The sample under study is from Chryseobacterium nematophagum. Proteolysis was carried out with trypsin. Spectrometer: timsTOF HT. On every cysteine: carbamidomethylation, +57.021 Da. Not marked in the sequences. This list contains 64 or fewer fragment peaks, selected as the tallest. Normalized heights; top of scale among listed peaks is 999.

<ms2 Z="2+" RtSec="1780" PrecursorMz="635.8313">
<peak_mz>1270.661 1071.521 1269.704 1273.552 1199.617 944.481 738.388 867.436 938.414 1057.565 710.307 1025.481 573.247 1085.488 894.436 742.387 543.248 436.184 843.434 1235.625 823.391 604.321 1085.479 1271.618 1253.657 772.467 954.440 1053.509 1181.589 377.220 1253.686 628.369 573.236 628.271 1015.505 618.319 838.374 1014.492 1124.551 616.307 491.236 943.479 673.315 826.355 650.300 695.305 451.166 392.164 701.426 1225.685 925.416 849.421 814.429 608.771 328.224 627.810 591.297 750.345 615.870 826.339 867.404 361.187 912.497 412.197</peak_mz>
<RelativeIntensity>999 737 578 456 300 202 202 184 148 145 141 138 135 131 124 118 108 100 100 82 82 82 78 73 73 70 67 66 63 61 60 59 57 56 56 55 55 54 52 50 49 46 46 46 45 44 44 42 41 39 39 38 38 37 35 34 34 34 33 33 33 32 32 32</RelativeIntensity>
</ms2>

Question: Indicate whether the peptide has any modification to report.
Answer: No, none.

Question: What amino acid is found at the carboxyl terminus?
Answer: The residue is lysine (K).

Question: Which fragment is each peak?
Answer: 377.220 y3 +MVK | 738.388 y6 +TPY | 867.436 y7 +E | 1014.492 y8 +F | 1071.521 y9 +G | 1199.617 y10 +K | 894.436 b8 | 1025.481 b9 +M | 1124.551 b10 +V | 361.187 y6-NH3²⁺ | 849.421 y7-H2O | 1053.509 y9-H2O | 1181.589 y10-H2O | 591.297 y10-H2O²⁺ | 616.307 b6-H2O | 1270.661 precursor | 392.164 int. PYM | 491.236 int. PYMV

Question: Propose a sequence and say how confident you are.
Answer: AKGFETPYMVK (confident, 99%)

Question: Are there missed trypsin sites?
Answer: 1 found, after K2.

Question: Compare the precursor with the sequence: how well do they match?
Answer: m/z (calc) = 635.8286; error = +4.2 ppm.

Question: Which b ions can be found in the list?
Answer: b8, b9 and b10.